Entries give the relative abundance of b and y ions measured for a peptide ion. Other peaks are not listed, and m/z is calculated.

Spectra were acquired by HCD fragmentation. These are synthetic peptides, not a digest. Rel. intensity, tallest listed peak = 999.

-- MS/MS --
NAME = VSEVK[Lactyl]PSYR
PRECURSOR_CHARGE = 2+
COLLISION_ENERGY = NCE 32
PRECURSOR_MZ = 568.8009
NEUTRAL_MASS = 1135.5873
1. 175.1190 (90) (y1)
2. 187.1077 (154) (b2)
3. 261.6372 (3) (y4(2+))
4. 316.1503 (196) (b3)
5. 338.1823 (12) (y2)
6. 361.6952 (77) (y5(2+))
7. 411.2294 (128) (y6(2+))
8. 415.2187 (38) (b4)
9. 425.2143 (22) (y3)
10. 519.2667 (28) (y8(2+))
11. 522.2671 (999) (y4)
12. 615.3348 (13) (b5)
13. 722.3832 (406) (y5)
14. 821.4516 (319) (y6)
15. 950.4942 (207) (y7)
16. 1037.5262 (217) (y8)

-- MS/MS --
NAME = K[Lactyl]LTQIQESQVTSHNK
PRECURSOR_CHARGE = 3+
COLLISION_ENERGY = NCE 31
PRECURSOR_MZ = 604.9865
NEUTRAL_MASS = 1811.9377
1. 131.0815 (60) (y2(2+))
2. 147.1128 (830) (y1)
3. 261.1557 (293) (y2)
4. 314.2074 (280) (b2)
5. 328.7025 (53) (b5(2+))
6. 392.7318 (56) (b6(2+))
7. 398.2146 (130) (y3)
8. 407.2143 (98) (y7(2+))
9. 415.2551 (93) (b3)
10. 450.7303 (87) (y8(2+))
11. 485.2467 (428) (y4)
12. 500.7691 (85) (b8(2+))
13. 515.2516 (56) (y9(2+))
14. 543.3137 (550) (b4)
15. 564.7984 (14) (b9(2+))
16. 579.2809 (130) (y10(2+))
17. 586.2944 (999) (y5)
18. 614.3326 (7) (b10(2+))
19. 635.8229 (155) (y11(2+))
20. 656.3978 (250) (b5)
21. 685.3628 (332) (y6)
22. 708.3724 (18) (b12(2+))
23. 750.3761 (487) (y13(2+))
24. 784.4564 (122) (b6)
25. 806.9181 (75) (y14(2+))
26. 813.4213 (67) (y7)
27. 900.4534 (219) (y8)
28. 913.4989 (87) (b7)
29. 1029.4960 (190) (y9)
30. 1128.5895 (26) (b9)
31. 1157.5546 (96) (y10)
32. 1270.6385 (76) (y11)
33. 1499.7449 (7) (y13)

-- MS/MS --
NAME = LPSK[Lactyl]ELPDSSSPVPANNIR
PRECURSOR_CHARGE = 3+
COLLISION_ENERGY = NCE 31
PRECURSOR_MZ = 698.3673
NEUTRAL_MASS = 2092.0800
1. 175.1190 (545) (y1)
2. 211.1441 (38) (b2)
3. 288.2030 (84) (y2)
4. 298.1761 (79) (b3)
5. 342.6930 (260) (y6(2+))
6. 370.7131 (7) (b6(2+))
7. 419.2395 (35) (b7(2+))
8. 484.2696 (38) (y9(2+))
9. 516.2889 (54) (y4)
10. 520.2689 (108) (b9(2+))
11. 527.7856 (65) (y10(2+))
12. 587.3260 (40) (y5)
13. 627.3348 (317) (b5)
14. 628.8151 (19) (y12(2+))
15. 677.3415 (102) (y13(2+))
16. 684.3787 (999) (y6)
17. 705.3616 (52) (b13(2+))
18. 740.4189 (584) (b6)
19. 783.4471 (46) (y7)
20. 798.4048 (41) (y15(2+))
21. 846.4280 (38) (b16(2+))
22. 880.4999 (327) (y8)
23. 898.4629 (10) (y16(2+))
24. 952.4986 (84) (b8)
25. 959.9915 (18) (b18(2+))
26. 967.5320 (32) (y9)
27. 1039.5306 (49) (b9)
28. 1054.5640 (235) (y10)
29. 1213.5947 (55) (b11)

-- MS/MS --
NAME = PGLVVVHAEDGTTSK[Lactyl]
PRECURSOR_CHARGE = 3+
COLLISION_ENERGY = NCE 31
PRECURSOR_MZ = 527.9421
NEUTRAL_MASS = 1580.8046
1. 110.0706 (999) (y1(2+))
2. 155.0815 (400) (b2)
3. 268.1656 (308) (b3)
4. 283.1450 (32) (y5(2+))
5. 351.7185 (123) (b7(2+))
6. 367.2340 (184) (b4)
7. 387.2371 (28) (b8(2+))
8. 466.3024 (140) (b5)
9. 508.2613 (3) (y4)
10. 509.2278 (293) (y9(2+))
11. 558.7620 (119) (y10(2+))
12. 565.3708 (120) (b6)
13. 588.3064 (31) (b12(2+))
14. 608.2962 (221) (y11(2+))
15. 657.8304 (252) (y12(2+))
16. 702.4297 (29) (b7)
17. 714.3724 (52) (y13(2+))
18. 742.8832 (307) (y14(2+))
19. 773.4669 (6) (b8)
20. 809.3523 (205) (y7)
21. 880.3894 (290) (y8)
22. 1017.4484 (189) (y9)
23. 1116.5167 (91) (y10)
24. 1215.5852 (64) (y11)

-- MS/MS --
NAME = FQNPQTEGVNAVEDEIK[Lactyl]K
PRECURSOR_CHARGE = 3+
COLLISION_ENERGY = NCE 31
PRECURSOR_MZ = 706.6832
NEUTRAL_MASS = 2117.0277
1. 147.1128 (414) (y1)
2. 276.1343 (695) (b2)
3. 347.2289 (569) (y2)
4. 390.1772 (316) (b3)
5. 417.2162 (52) (y6(2+))
6. 460.3130 (149) (y3)
7. 466.7504 (51) (y7(2+))
8. 487.2299 (227) (b4)
9. 559.2904 (49) (y9(2+))
10. 589.3555 (131) (y4)
11. 615.2885 (112) (b5)
12. 637.3353 (26) (y11(2+))
13. 704.3825 (498) (y5)
14. 716.3362 (113) (b6)
15. 816.4098 (82) (y14(2+))
16. 833.4251 (999) (y6)
17. 845.3788 (127) (b7)
18. 864.9362 (26) (y15(2+))
19. 902.4003 (225) (b8)
20. 921.9576 (12) (y16(2+))
21. 932.4935 (346) (y7)
22. 1001.4687 (248) (b9)
23. 1003.5306 (298) (y8)
24. 1117.5735 (216) (y9)
25. 1186.5487 (126) (b11)
26. 1216.6420 (7) (y10)
27. 1273.6635 (15) (y11)
28. 1285.6172 (10) (b12)
29. 1529.6866 (8) (b14)
30. 1658.7292 (5) (b15)

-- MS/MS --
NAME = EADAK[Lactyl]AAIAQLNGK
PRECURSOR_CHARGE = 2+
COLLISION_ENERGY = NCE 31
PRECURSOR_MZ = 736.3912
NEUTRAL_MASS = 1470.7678
1. 147.1128 (216) (y1)
2. 201.0870 (133) (b2)
3. 204.1343 (181) (y2)
4. 316.1139 (307) (b3)
5. 318.1772 (340) (y3)
6. 372.2242 (5) (y7(2+))
7. 431.2613 (353) (y4)
8. 457.2349 (9) (b9(2+))
9. 521.2642 (57) (b10(2+))
10. 543.3193 (79) (y10(2+))
11. 559.3198 (295) (y5)
12. 587.2672 (161) (b5)
13. 630.3569 (585) (y6)
14. 658.3043 (93) (b6)
15. 663.3384 (46) (b13(2+))
16. 729.3414 (126) (b7)
17. 743.4410 (380) (y7)
18. 814.4781 (673) (y8)
19. 842.4254 (20) (b8)
20. 885.5153 (999) (y9)
21. 913.4625 (20) (b9)
22. 1085.6313 (270) (y10)
23. 1154.6052 (5) (b11)
24. 1156.6685 (114) (y11)
25. 1271.6954 (70) (y12)

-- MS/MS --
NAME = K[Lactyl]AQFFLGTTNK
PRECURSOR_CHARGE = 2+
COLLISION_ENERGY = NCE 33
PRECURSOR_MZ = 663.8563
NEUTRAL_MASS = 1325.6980
1. 147.1128 (228) (y1)
2. 261.1557 (314) (y2)
3. 272.1605 (799) (b2)
4. 362.2034 (363) (y3)
5. 400.2191 (931) (b3)
6. 463.2511 (213) (y4)
7. 464.2504 (37) (y8(2+))
8. 520.2725 (999) (y5)
9. 547.2875 (153) (b4)
10. 633.3566 (727) (y6)
11. 694.3559 (106) (b5)
12. 780.4250 (848) (y7)
13. 864.4614 (26) (b7)
14. 927.4935 (983) (y8)
15. 1055.5520 (825) (y9)
16. 1066.5568 (30) (b9)
17. 1126.5891 (670) (y10)

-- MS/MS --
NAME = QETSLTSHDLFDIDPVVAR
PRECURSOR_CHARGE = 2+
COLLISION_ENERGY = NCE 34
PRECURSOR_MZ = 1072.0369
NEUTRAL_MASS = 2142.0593
1. 175.1190 (262) (y1)
2. 246.1561 (63) (y2)
3. 258.1085 (108) (b2)
4. 541.3456 (999) (y5)
5. 769.4567 (76) (y7)
6. 884.4836 (86) (y8)
7. 1031.5520 (107) (y9)
8. 1144.6361 (119) (y10)
9. 1483.7540 (97) (y13)

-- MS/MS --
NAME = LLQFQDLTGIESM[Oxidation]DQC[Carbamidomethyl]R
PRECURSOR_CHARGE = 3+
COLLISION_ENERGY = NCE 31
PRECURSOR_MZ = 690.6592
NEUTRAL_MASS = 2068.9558
1. 175.1190 (999) (y1)
2. 227.1754 (472) (b2)
3. 355.2340 (319) (b3)
4. 578.2351 (163) (y4)
5. 606.7528 (380) (y10(2+))
6. 630.3610 (22) (b5)
7. 745.3879 (296) (b6)
8. 858.3718 (205) (y14(2+))
9. 978.9431 (12) (y16(2+))
10. 1016.5411 (165) (b9)
11. 1111.4507 (101) (y9)
12. 1129.6252 (32) (b10)
13. 1212.4983 (26) (y10)

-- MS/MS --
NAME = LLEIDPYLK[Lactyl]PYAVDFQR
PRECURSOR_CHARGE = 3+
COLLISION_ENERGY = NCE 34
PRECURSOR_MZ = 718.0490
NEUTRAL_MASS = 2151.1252
1. 175.1190 (523) (y1)
2. 227.1754 (210) (b2)
3. 356.2180 (109) (b3)
4. 450.2459 (139) (y3)
5. 565.2729 (102) (y4)
6. 584.3290 (87) (b5)
7. 664.3413 (147) (y5)
8. 735.3784 (140) (y6)
9. 736.3826 (149) (y11(2+))
10. 925.4847 (273) (b15(2+))
11. 995.4945 (999) (y8)

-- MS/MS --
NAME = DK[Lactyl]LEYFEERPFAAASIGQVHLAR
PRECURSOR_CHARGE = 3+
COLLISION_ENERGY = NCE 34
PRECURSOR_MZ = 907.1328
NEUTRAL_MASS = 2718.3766
1. 175.1190 (442) (y1)
2. 246.1561 (283) (y2)
3. 316.1503 (999) (b2)
4. 429.2344 (325) (b3)
5. 496.2990 (74) (y4)
6. 558.2770 (98) (b4)
7. 595.3674 (91) (y5)
8. 723.4260 (65) (y6)
9. 780.4475 (283) (y7)
10. 797.4523 (104) (y15(2+))
11. 861.9736 (174) (y16(2+))
12. 926.4948 (63) (y17(2+))
13. 980.5636 (127) (y9)
14. 1000.0291 (265) (y18(2+))
15. 1051.6007 (121) (y10)
16. 1081.5607 (513) (y19(2+))
17. 1122.6378 (73) (y11)
18. 1146.0820 (450) (y20(2+))
19. 1202.6240 (360) (y21(2+))
20. 1282.5950 (64) (b9)
21. 1437.7961 (158) (y14)

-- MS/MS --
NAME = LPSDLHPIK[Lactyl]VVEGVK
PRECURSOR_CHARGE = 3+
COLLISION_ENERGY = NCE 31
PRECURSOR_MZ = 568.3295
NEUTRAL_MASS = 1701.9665
1. 147.1128 (583) (y1)
2. 152.1050 (4) (y3(2+))
3. 211.1441 (194) (b2)
4. 246.1812 (51) (y2)
5. 266.1605 (17) (y5(2+))
6. 303.2027 (264) (y3)
7. 315.6947 (5) (y6(2+))
8. 380.7030 (59) (b7(2+))
9. 413.2031 (246) (b4)
10. 415.7527 (28) (y7(2+))
11. 432.2453 (239) (y4)
12. 437.2451 (3) (b8(2+))
13. 472.2948 (28) (y8(2+))
14. 520.8212 (499) (y9(2+))
15. 526.2871 (47) (b5)
16. 586.8373 (25) (b10(2+))
17. 589.3506 (205) (y10(2+))
18. 630.3821 (215) (y6)
19. 645.8926 (194) (y11(2+))
20. 663.3461 (111) (b6)
21. 700.8928 (16) (b12(2+))
22. 703.4061 (180) (y12(2+))
23. 729.4036 (34) (b13(2+))
24. 746.9221 (999) (y13(2+))
25. 795.4485 (899) (y14(2+))
26. 830.4982 (169) (y7)
27. 873.4828 (16) (b8)
28. 943.5823 (41) (y8)
29. 1040.6350 (845) (y9)
30. 1073.5990 (8) (b9)
31. 1172.6674 (29) (b10)
32. 1177.6940 (117) (y10)
33. 1271.7358 (5) (b11)
34. 1290.7780 (5) (y11)

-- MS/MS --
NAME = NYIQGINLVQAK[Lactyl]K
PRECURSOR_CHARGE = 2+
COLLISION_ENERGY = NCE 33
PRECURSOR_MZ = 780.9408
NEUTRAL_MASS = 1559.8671
1. 147.1128 (217) (y1)
2. 278.1135 (999) (b2)
3. 347.2289 (301) (y2)
4. 391.1976 (768) (b3)
5. 418.2660 (345) (y3)
6. 546.3246 (490) (y4)
7. 576.2776 (98) (b5)
8. 645.3930 (307) (y5)
9. 758.4771 (186) (y6)
10. 872.5200 (484) (y7)
11. 916.4887 (22) (b8)
12. 985.6041 (136) (y8)
13. 1042.6255 (922) (y9)
14. 1170.6841 (461) (y10)
15. 1283.7682 (275) (y11)

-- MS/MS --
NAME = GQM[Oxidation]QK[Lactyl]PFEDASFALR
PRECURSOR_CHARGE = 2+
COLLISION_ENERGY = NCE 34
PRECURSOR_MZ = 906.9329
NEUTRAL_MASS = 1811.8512
1. 175.1190 (93) (y1)
2. 186.0873 (57) (b2)
3. 288.2030 (21) (y2)
4. 333.1227 (71) (b3)
5. 359.2401 (23) (y3)
6. 461.1813 (59) (b4)
7. 506.3085 (23) (y4)
8. 593.3406 (27) (y5)
9. 661.2974 (59) (b5)
10. 664.3777 (135) (y6)
11. 676.8459 (9) (y11(2+))
12. 779.4046 (60) (y7)
13. 908.4472 (43) (y8)
14. 1055.5156 (40) (y9)
15. 1152.5684 (999) (y10)
16. 1352.6844 (98) (y11)
17. 1480.7430 (43) (y12)